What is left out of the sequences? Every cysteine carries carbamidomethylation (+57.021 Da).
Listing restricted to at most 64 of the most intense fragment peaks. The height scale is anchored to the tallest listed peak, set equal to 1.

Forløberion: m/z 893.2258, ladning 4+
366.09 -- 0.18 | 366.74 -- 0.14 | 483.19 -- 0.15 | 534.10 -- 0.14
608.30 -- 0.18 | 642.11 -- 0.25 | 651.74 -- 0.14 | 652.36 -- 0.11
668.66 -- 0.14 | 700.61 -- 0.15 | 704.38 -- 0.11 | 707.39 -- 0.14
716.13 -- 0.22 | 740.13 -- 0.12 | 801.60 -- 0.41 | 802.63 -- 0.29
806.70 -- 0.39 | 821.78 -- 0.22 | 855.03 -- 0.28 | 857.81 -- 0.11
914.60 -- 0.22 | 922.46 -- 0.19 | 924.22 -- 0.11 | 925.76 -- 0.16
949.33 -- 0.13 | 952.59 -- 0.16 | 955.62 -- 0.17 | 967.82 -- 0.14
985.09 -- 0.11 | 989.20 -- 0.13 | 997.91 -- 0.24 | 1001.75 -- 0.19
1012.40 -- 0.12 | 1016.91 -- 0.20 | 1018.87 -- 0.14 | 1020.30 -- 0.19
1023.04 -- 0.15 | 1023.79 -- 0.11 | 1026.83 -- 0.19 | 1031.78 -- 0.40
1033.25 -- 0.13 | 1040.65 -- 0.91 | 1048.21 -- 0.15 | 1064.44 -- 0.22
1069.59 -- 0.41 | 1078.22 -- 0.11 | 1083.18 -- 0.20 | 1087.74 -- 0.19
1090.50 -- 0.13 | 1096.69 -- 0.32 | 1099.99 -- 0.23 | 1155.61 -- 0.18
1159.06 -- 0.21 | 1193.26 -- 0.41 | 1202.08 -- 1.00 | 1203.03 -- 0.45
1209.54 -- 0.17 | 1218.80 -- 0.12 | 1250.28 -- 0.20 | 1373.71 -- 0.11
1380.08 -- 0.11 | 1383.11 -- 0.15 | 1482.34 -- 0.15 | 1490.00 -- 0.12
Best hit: DHIIQVVGSSMPLIGDHQDEDKQLIVELVVN(+0.98)K
Reliability: 0.70
Other contenders: DHIIEVVGSSMPLIGDHQDEDKQLIVELVVNK (confidence 0.10); other (confidence 0.20)
More than one sequence is compatible with the scan.
Annotation, taking the likeliest candidate: 366.09 [b(3)+], 801.60 [y(7)+], 914.60 [y(8)+], 949.33 [b(9)+], 955.62 [b(18)-H2O++ or y(26)+++], 1012.40 [y(17)++], 1040.65 [y(18)++], 1096.69 [y(19)++], 1155.61 [y(10)+], 1193.26 [y(21)-H2O++], 1202.08 [y(21)++], 1383.11 [y(25)++], 1482.34 [y(27)++]

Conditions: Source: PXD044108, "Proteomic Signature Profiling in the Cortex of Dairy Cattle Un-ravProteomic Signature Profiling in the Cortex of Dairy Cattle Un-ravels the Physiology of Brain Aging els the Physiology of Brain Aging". Material from Bos taurus was analysed. Recorded for this sample: material: brain cortex; health: healthy; treatment: adult (7-12 years). Proteins were proteolysed with trypsin. Instrument: LTQ Orbitrap; fragmentation: CID. Fragment tolerance: 0.5 m/z.